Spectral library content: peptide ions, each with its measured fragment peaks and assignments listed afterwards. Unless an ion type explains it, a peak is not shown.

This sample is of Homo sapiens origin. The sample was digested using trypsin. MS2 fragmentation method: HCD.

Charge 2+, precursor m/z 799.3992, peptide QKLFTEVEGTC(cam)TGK
129.103; 1.000 <y1-H2O+>
790.893; 0.558 <precursor-NH3++>
239.151; 0.534 <b2-H2O+>
790.392; 0.469 <precursor-H2O++>
1081.484; 0.441 <y10+>
752.325; 0.426 <y7+>
240.134; 0.396 <b2-NH3+>
1228.554; 0.387 <y11+>
623.285; 0.354 <y6+>
980.437; 0.337 <y9+>
1341.630; 0.332 <y12+>
370.246; 0.287 <b3+>
353.219; 0.276 <b3-NH3+>
851.396; 0.244 <y8+>
147.113; 0.189 <y1+>
257.162; 0.142 <b2+>
305.184; 0.131 <y3+>
500.289; 0.122 <b4-NH3+>
204.135; 0.121 <y2+>
465.216; 0.118 <y4+>
130.087; 0.108 <y1-NH3+>
120.081; 0.099 <immonium F>
133.044; 0.094 <immonium C(cam)>
352.234; 0.049 <b3-H2O+>
499.300; 0.049 <b4-H2O+>
Confidence: confident, 99%